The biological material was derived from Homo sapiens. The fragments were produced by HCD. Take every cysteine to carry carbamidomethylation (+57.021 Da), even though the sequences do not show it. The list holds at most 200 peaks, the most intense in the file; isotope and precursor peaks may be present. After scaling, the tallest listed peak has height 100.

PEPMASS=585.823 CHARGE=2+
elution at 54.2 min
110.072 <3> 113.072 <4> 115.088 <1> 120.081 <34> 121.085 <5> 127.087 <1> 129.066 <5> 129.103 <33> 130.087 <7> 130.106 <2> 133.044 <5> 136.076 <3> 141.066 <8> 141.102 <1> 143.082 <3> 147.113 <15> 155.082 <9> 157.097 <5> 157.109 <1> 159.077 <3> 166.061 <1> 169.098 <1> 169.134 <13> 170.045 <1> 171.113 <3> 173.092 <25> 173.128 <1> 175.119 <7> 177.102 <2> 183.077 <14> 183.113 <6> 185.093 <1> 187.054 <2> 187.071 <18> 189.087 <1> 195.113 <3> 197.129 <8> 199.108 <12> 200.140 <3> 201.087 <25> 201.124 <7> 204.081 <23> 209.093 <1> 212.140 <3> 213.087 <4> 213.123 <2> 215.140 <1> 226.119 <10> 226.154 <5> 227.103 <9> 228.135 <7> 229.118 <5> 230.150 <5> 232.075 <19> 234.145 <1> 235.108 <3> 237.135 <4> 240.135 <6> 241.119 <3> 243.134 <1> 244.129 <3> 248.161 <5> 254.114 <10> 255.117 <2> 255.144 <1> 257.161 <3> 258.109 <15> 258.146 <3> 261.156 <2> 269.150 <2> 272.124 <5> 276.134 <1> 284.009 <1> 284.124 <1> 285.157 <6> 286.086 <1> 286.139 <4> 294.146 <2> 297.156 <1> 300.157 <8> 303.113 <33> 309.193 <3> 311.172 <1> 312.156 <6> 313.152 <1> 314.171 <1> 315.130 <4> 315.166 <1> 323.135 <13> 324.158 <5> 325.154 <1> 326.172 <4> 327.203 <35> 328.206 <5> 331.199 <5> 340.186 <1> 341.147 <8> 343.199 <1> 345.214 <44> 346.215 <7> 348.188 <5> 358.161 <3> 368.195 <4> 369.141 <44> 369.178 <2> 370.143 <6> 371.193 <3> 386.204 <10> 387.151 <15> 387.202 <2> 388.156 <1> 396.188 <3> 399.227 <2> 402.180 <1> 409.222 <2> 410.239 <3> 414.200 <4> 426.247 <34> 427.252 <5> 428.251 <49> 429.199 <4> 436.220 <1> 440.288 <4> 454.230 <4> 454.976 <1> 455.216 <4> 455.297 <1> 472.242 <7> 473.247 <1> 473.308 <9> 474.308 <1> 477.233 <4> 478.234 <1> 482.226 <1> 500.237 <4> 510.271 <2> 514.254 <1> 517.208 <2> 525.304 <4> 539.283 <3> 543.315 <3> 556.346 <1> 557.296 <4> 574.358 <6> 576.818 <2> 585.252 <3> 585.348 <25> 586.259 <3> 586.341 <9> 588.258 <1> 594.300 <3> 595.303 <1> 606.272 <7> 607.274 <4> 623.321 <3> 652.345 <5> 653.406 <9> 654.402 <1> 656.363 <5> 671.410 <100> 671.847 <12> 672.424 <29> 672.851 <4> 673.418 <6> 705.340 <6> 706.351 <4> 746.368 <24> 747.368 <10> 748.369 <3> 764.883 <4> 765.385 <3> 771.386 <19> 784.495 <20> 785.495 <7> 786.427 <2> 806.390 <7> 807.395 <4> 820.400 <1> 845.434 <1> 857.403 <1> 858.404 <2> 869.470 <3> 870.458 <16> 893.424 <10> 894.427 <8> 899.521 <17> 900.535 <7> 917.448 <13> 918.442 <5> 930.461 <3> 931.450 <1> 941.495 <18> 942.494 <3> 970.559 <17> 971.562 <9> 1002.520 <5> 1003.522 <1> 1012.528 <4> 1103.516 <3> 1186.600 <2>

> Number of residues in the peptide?
The peptide has 11 residues.

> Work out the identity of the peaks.
671.410: y6
345.214: y3
369.141: b4-H2O
327.203: y3-H2O
129.103: y1-H2O
201.087: b2
173.092: a2
784.495: y7
899.521: y8
970.559: y9
147.113: y1
387.151: b4
258.109: internal-AAD
183.077: b2-H2O
254.114: b3-H2O
971.562: y9 M+1
473.308: y4
300.157: internal-ADL
130.087: y1-NH3
785.495: y7 M+1
346.215: y3 M+1
472.242: a5
370.143: b4-H2O M+1
574.358: y5
248.161: y2
328.206: y3-H2O M+1
272.124: b3
230.150: y2-H2O
500.237: b5
525.304: internal-PTKPT
440.288: internal-LPTK
326.172: internal-DLP
244.129: a3
371.193: internal-AADL
576.818: precursor-H2O++
255.117: b3-H2O M+1
130.106: y1-H2O M+1
388.156: b4 M+1
473.247: a5 M+1
482.226: b5-H2O
556.346: y5-H2O
474.308: y4 M+1
455.297: y4-H2O

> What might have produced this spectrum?
  EAADLPTKPTK: 99%
Probable co-eluting peptide: CAAVDVEPPSK [z=2] - b2 232.075, y2 234.145, b3 303.113, y3 331.199, b4 402.180, y4 428.251, b5 517.208, y5 557.296, y6 656.363, y7 771.386, y8 870.458, y9 941.495, y10 1012.528